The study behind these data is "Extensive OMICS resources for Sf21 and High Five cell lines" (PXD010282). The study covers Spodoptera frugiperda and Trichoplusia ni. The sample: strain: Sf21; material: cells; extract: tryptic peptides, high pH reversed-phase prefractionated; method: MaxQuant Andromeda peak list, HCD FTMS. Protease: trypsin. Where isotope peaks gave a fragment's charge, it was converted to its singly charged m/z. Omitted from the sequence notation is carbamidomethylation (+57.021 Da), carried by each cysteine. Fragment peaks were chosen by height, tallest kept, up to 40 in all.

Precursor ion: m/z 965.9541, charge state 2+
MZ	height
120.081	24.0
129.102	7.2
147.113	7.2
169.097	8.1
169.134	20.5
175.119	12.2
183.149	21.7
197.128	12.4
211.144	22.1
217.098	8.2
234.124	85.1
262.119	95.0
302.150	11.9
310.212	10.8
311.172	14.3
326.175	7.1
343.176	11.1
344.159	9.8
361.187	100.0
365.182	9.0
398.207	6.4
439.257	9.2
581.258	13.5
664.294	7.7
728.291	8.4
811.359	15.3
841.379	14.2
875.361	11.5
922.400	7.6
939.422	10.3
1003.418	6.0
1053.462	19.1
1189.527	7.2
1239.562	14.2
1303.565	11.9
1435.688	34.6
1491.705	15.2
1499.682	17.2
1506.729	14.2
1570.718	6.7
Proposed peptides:
* NFVAPVNSVQFM[Oxidation]SEW[Dioxidation]K, 0.90
Mods: oxidation on M12 and dioxidation on W15
Molecular formula: C87H127N21O27S
Calculated mass: 1929.8931 Da
Precursor mass error: +0.3 ppm
Bond coverage: 11 of 15
Order not shown by the fragments: N1-F2, P5-V6, S8-V9, S13-E14
Explained peaks:
- b3, 361.187
- b2, 262.119
- a2, 234.124
- y12-CH4SO, 1435.688
- imm. F, 120.081
- internal-PV-CO, 169.134
- y12, 1499.682
- y6-CH4SO, 811.359
- internal-PVN, 311.172
- y13-CH4SO, 1506.729
- y10-CH4SO, 1239.562
- y4, 581.258
- internal-PV, 197.128
- y10, 1303.565
- y6, 875.361
- b3-H2O, 343.176
- y7-CH4SO, 939.422
- b3-NH3, 344.159
- y2, 365.182
- y5, 728.291
- internal-AP, 169.097
- y5-CH4SO, 664.294
- y9, 1189.527
- y1-H2O, 129.102
- y1, 147.113
- y13, 1570.718
- internal-PVNS, 398.207
- y7, 1003.418